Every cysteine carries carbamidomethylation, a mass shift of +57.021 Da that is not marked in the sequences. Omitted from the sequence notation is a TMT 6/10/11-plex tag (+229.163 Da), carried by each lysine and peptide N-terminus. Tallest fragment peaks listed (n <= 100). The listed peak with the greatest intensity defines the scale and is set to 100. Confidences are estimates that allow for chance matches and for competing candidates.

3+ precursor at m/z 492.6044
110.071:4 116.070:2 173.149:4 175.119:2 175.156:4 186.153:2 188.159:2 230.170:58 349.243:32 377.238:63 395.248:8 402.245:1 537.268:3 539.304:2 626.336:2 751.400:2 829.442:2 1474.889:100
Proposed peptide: FCITVSHLNR
Posterior probability: 99%
Alternative assignments: none in contention
Modifications: only the fixed ones | Matched intensity: 58% | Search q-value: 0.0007 | Precursor neutral mass: 1474.791 Da | Residues whose order the peaks leave open: I3-T4, L8-N9
Identified fragments: 110.07 = immonium H, 175.12 = y1, 230.17 = intact tag, 349.24 = a1, 377.24 = b1, 402.25 = y3, 537.27 = b2, 539.30 = y4, 626.34 = y5, 751.40 = b4

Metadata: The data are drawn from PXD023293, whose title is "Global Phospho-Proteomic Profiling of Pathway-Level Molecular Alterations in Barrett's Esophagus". The sample was prepared from Homo sapiens. The sample: material: esophageal biopsy; multiplexed: Barrett's esophagus, paired adjacent normal and non-Barrett's control biopsies. Proteins were cut into peptides with trypsin. Instrument of acquisition: Q Exactive HF-X. Charge deconvolution was applied to those fragments whose charge was readable.